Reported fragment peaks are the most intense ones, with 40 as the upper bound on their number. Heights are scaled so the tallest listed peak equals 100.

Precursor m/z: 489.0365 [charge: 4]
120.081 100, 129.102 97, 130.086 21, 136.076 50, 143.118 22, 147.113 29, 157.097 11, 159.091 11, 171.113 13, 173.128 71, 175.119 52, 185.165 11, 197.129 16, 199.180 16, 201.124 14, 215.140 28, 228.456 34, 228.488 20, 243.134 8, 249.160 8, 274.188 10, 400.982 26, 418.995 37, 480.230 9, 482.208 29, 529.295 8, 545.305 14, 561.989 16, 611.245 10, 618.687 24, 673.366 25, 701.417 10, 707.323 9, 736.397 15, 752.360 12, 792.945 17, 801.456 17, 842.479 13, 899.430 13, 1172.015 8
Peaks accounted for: y1+ (175.119), y4+ (545.305), y5+ (673.366), y6+ (801.456), y13++ (736.397), y14++ (792.945), y15++ (842.479), y15+++ (561.989), y17+++ (618.687), b2+ (157.097), a2+ (129.102)
ID: VGLVIGRGGETIKQLQER - high
Monoisotopic mass: 1952.1167 Da | Error: +0.1 ppm | Explained intensity: 32% | Bonds covered: 9 of 17 | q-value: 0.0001 | Protein: Far upstream element-binding protein 3 (FUBP3, Q96I24) | Location: 174-191 | Protein's organism: Homo sapiens | Precursor neutral mass: 1952.117 Da | Stretches of unproven order: G6-I12, L15-E17

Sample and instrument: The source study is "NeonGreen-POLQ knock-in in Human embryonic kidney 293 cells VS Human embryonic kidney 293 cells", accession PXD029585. Taxon: Homo sapiens. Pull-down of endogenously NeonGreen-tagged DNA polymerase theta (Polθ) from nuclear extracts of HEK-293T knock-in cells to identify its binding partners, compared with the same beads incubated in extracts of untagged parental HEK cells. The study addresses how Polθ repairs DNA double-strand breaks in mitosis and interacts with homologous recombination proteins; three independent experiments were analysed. The sample: strain: HEK-293T; material: nuclear extract; extract: mNeonGreen-Trap immunoprecipitation. Enzyme used for proteolysis: trypsin. MS/MS on Orbitrap Exploris 480, fragmentation by HCD.